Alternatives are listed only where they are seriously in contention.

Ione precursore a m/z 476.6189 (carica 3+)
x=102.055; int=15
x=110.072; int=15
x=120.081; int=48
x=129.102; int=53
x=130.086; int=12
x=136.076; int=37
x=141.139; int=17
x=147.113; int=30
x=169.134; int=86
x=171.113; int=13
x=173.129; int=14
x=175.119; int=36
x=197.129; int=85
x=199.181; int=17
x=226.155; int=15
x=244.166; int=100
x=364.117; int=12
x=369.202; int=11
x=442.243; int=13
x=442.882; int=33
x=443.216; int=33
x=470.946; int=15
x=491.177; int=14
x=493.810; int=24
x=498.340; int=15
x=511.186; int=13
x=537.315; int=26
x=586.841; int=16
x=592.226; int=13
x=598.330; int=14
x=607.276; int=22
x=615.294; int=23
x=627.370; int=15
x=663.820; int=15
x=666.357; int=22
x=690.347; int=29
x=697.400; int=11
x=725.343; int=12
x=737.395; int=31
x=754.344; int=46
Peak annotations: b2-NH3^2 (120.081), y1 (175.119), y9^2 (493.810), y11^2 (586.841), b12^2 (627.370), prec-NH3^3 (470.946), b6 (598.330), b4 (442.243), b7 (697.400)
Match: VRADVGVTLSVRR (prob. 90%)
Mods: none
Elemental formula: C60H110N22O18
Calculated mass: 1426.8368 Da
Matched intensity: 18%
Bond coverage: 5 of 12
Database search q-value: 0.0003
Species: Drosophila melanogaster
Order not fixed by the main ion series: V1-R2, A3-D4, V5-G6, T8-R12

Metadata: Organism: Drosophila melanogaster. The sample: strain: S2R+; material: cells; genotype: control knockdown (lacZ dsRNA). The protease used was trypsin. Spectra from Q Exactive Plus, fragmentation method HCD.